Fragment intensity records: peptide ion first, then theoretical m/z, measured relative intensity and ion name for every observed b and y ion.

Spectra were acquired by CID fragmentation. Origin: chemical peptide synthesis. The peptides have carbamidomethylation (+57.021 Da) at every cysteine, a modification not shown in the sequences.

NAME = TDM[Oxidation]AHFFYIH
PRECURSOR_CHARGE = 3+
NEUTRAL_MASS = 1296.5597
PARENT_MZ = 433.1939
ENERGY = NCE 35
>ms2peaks
156.077 1300 y(1)
217.082 1801 b(2)
269.161 300 y(2)
286.610 800 b(5)++
360.145 800 b(6)++
364.117 1899 b(3)
467.732 2400 y(7)++
515.210 400 b(8)++
541.250 10000 y(8)++
572.213 1700 b(5)
579.293 1400 y(4)
598.763 6899 y(9)++
719.282 100 b(6)
726.361 1100 y(5)
1029.413 300 b(8)
//

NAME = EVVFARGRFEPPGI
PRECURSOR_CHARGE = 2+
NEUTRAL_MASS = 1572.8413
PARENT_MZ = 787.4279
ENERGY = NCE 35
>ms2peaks
229.118 100 b(2)
286.176 2200 y(3)
328.187 300 b(3)
380.211 300 b(7)++
383.229 10000 y(4)
458.262 2000 b(8)++
475.255 100 b(4)
512.271 700 y(5)
514.785 400 y(9)++
531.796 1400 b(9)++
546.292 200 b(5)
550.304 300 y(10)++
596.317 7998 b(10)++
623.838 400 y(11)++
644.844 900 b(11)++
673.372 600 y(12)++
693.370 400 b(12)++
702.393 1100 b(6)
721.881 1801 b(13)++
722.907 6401 y(13)++
759.415 800 b(7)
815.441 200 y(7)
872.462 1600 y(8)
915.516 500 b(8)
1028.564 200 y(9)
1062.584 2000 b(9)
1191.627 6001 b(10)
//

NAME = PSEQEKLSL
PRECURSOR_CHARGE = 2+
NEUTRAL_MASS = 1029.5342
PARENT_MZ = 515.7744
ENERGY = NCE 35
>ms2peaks
185.092 2000 b(2)
219.134 5098 y(2)
230.660 200 y(4)++
314.135 1500 b(3)
332.218 900 y(3)
350.169 500 b(6)++
406.711 3501 b(7)++
423.732 800 y(7)++
442.193 3301 b(4)
450.227 10000 b(8)++
460.313 4500 y(4)
467.248 600 y(8)++
571.236 4399 b(5)
589.356 2700 y(5)
699.331 4500 b(6)
717.414 2400 y(6)
812.415 6201 b(7)
846.457 4399 y(7)
899.447 1600 b(8)
933.489 4199 y(8)
//

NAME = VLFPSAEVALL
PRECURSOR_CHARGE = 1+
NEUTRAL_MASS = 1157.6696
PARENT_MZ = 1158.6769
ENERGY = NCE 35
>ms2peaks
544.334 200 y(5)
615.371 200 y(6)
702.403 300 y(7)
744.393 900 b(7)
799.456 2700 y(8)
843.461 2100 b(8)
914.498 4600 b(9)
946.524 2100 y(9)
1027.582 10000 b(10)
//